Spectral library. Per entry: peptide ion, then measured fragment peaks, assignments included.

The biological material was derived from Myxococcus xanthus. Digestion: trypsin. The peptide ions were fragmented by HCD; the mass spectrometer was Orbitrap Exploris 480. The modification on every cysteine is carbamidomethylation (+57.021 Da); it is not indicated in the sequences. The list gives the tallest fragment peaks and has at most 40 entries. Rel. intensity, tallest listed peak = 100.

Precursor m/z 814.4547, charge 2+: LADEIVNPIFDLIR
- 300.156: 21.6 [b3]
- 316.114: 10.6 [int. ADE]
- 355.071: 5.9
- 358.162: 20.4 [int. DEI]
- 401.204: 11.5 [a4]
- 401.288: 8.5 [y3]
- 411.187: 8.8 [b4-H2O]
- 429.198: 47.1 [b4]
- 437.269: 6.1 [y7^2+]
- 457.229: 6.7 [int. DEIV]
- 471.249: 4.4
- 483.239: 4.4
- 496.279: 4.3
- 514.287: 15.5 [a5]
- 515.273: 4.4
- 516.318: 6.9 [y4]
- 524.276: 5.3 [b5-H2O]
- 528.268: 9.6
- 542.278: 16.8 [b5]
- 585.282: 4.1
- 613.354: 4.9 [a6]
- 625.287: 4.3
- 641.350: 9.6 [b6]
- 663.391: 11.0 [y5]
- 685.358: 6.8
- 776.469: 5.4 [y6]
- 873.519: 100.0 [y7]
- 958.932: 5.2
- 984.816: 4.1
- 987.563: 93.0 [y8]
- 998.525: 4.5
- 1042.578: 7.0
- 1043.559: 5.8
- 1086.631: 95.5 [y9]
- 1086.906: 5.7
- 1097.606: 10.3
- 1098.592: 5.3
- 1199.716: 19.2 [y10]
- 1328.736: 6.4
- 1443.775: 6.9 [y12]
Confidence: firm, 99%

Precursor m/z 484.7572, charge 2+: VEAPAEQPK
- 258.108: 3.9 [int. EQ]
- 270.092: 4.8
- 298.141: 6.1 [int. EAP]
- 300.156: 17.2 [b3]
- 303.177: 6.2
- 315.165: 3.5
- 335.182: 73.7 [y6^2+]
- 348.706: 22.6
- 354.216: 4.3 [y3-H2O]
- 355.196: 6.3 [y3-NH3]
- 361.688: 14.8
- 370.701: 17.0 [y7^2+]
- 372.228: 5.1 [y3]
- 386.250: 4.2
- 397.205: 5.7 [b4]
- 426.198: 20.1 [int. PAEQ]
- 440.237: 6.0
- 452.724: 4.9
- 476.244: 3.3 [prec-NH3^2+]
- 497.236: 13.9
- 501.266: 7.5 [y4]
- 505.276: 6.7
- 516.753: 3.5
- 528.316: 4.7
- 572.304: 19.1 [y5]
- 599.354: 5.1
- 625.316: 4.4
- 668.334: 5.9
- 669.357: 100.0 [y6]
- 696.409: 10.4
- 697.403: 3.2
- 722.370: 21.8
- 740.394: 78.0 [y7]
- 783.360: 8.4
- 792.483: 2.9
- 793.403: 4.5
- 851.423: 4.7 [y8-H2O]
- 852.411: 3.2 [y8-NH3]
- 869.435: 21.7 [y8]
- 870.418: 13.0
Confidence: firm, 99%

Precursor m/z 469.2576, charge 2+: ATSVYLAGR
- 260.125: 2.0 [b3]
- 263.138: 2.7 [int. VY]
- 270.144: 3.1
- 277.154: 2.7 [int. YL]
- 283.140: 2.2
- 286.148: 3.6 [y3-NH3]
- 290.166: 6.0 [y5^2+]
- 292.130: 3.3
- 295.176: 3.0
- 303.177: 22.7 [y3]
- 313.187: 4.8
- 323.171: 1.9
- 325.149: 2.6
- 331.197: 2.9
- 332.159: 3.0 [int. SVY-H2O]
- 341.183: 7.6 [b4-H2O]
- 343.159: 2.0
- 350.170: 3.7 [int. SVY]
- 361.245: 2.0
- 374.210: 4.7 [y7-H2O^2+]
- 415.730: 4.0
- 416.262: 32.8 [y4]
- 438.235: 3.3
- 456.245: 1.8
- 460.253: 2.4 [prec-H2O^2+]
- 498.752: 1.8
- 559.345: 11.0
- 562.301: 2.2 [y5-NH3]
- 579.325: 100.0 [y5]
- 646.377: 3.7
- 678.393: 24.5 [y6]
- 685.391: 4.4
- 686.377: 1.8
- 703.398: 37.2
- 747.416: 1.9 [y7-H2O]
- 748.401: 2.3 [y7-NH3]
- 765.425: 71.9 [y7]
- 768.385: 2.0
- 849.441: 2.4 [y8-NH3]
- 866.466: 3.0 [y8]
Confidence: firm, 99%